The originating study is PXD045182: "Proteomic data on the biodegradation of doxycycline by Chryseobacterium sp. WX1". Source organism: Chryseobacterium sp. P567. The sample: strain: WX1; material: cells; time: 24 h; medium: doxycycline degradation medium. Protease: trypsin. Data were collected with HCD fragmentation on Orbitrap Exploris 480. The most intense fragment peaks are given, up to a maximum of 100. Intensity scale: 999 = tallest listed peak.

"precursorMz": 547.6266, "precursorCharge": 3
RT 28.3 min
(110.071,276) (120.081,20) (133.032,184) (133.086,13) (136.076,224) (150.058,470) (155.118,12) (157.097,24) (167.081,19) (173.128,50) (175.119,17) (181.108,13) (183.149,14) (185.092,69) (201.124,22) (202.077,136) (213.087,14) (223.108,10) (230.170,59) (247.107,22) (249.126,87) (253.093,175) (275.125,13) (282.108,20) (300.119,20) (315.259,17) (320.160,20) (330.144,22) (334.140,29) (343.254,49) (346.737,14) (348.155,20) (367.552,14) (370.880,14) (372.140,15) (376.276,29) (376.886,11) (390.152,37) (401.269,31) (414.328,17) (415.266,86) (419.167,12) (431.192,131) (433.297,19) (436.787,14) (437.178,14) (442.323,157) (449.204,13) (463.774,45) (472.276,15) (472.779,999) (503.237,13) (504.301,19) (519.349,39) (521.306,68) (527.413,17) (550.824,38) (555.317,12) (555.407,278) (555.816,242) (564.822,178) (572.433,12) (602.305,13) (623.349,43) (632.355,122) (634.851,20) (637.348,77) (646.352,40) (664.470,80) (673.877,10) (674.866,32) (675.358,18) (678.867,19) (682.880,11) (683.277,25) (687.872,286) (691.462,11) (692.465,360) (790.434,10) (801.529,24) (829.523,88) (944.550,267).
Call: [TMT6plex]-LVIHHDPSYTVM (very strong)
Monoisotopic mass: 1639.8595 Da | Precursor neutral mass: 1639.858 Da
Labelled peaks: 472.78 b6++; 150.06 y1+; 692.47 b4+; 687.87 b10-H2O++; 555.41 b3+; 110.07 immonium H; 944.55 b6+; 555.82 b8-H2O++; 136.08 immonium Y; 564.82 b8++; 253.09 internal HD; 442.32 b2+; 829.52 b5+; 249.13 y2+; 415.27 b5++; 664.47 a4+; 637.35 b9-H2O++; 185.09 internal PS; 521.31 b7++; 230.17 whole tag; 173.13 internal TV-CO; 343.25 b1+; 463.77 b6-H2O++; 646.35 b9++; 390.15 internal HHD; 157.10 internal PS-CO; 801.53 a5+; 330.14 internal PSY-H2O; 201.12 internal TV; 348.16 internal PSY; 300.12 internal DPS; 282.11 internal DPS-H2O; 167.08 internal PS-H2O; 527.41 a3+; 315.26 a1+; 414.33 a2+; 346.74 b4++; 213.09 internal DP; 437.18 internal HDPS; 275.13 internal HH; 449.20 internal PSYT; 503.24 internal IHHD